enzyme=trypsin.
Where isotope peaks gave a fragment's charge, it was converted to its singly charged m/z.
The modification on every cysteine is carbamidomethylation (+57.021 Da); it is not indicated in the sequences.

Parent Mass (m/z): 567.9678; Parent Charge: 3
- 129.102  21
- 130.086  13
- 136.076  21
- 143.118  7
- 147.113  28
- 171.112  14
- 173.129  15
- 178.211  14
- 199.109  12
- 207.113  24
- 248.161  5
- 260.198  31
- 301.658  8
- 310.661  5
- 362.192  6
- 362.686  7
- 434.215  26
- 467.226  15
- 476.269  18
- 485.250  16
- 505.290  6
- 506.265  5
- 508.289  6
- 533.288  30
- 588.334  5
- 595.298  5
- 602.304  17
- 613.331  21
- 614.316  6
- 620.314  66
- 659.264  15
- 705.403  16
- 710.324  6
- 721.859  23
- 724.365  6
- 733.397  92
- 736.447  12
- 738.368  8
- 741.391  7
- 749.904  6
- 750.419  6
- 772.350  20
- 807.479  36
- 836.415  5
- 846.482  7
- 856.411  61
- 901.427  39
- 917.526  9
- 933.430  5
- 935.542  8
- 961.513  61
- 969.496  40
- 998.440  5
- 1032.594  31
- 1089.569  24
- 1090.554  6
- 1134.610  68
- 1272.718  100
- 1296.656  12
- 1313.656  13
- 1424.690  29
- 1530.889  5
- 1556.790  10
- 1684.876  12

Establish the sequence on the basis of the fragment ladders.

The precursor appears at m/z 567.9678 with charge 3+; its neutral mass is 1700.882 Da.

Start at 19.018 (water plus a proton) and follow the y series from the C-terminus:
y1 147.113: +128.095 = K
y2 260.198: +113.085 = L/I
y4 476.269: +216.071 = maybe D + T, or E + S; order not shown
y5 613.331: +137.062 = H
y6 741.391: +128.060 = Q
y7 856.411: +115.020 = D
y8 969.496: +113.085 = L/I
Mass difference, last y ion to MH+: 732.39 = a gap, not read here

Starting from a proton (1.007), the b series reads from the N-terminus:
b ion 434.215: +433.208 = a gap, not read here
b ion 533.288: +99.073 = V
b ion 620.314: +87.026 = S
b ion 733.397: +113.083 = L/I
b ion 846.482: +113.085 = L/I
b ion 961.513: +115.031 = D
b ion 1089.569: +128.056 = Q
b ion 1313.656: +224.087 = maybe H + S; order not shown
Whole peptide (MH+, less water) minus the last b ion: 370.22 = a gap, not read here

b 1313.656 plus y 476.269 differs from the neutral mass plus two protons by 87.03 = S
b 1313.656 plus y 260.198 differs from the neutral mass plus two protons by 129.04 = E

What the steps support is [433.208 Da]VSLLDQHSELK; they leave the rest open. I and L are not distinguished.

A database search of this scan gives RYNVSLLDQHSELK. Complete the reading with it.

433.208 = RYN (calculated 433.207)
Calculated mass 1700.885 Da; observed 1700.882 Da.

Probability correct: 99%
Assigned peaks:
129.102  y1-H2O
130.086  y1-NH3
136.076  Y immonium
147.113  y1
260.198  y2
301.658  b5-H2O^2+
310.661  b5^2+
362.192  y6-H2O^2+
362.686  y6-NH3^2+
434.215  b3
467.226  internal-HSEL
476.269  y4
485.250  y8^2+
505.290  a4
533.288  b4
602.304  b5-H2O
613.331  y5
620.314  b5
705.403  a6
721.859  b12^2+
724.365  y6-NH3
733.397  b6
741.391  y6
846.482  b7
856.411  y7
961.513  b8
969.496  y8
1089.569  b9
1296.656  b11-NH3
1313.656  b11
1424.690  b12-H2O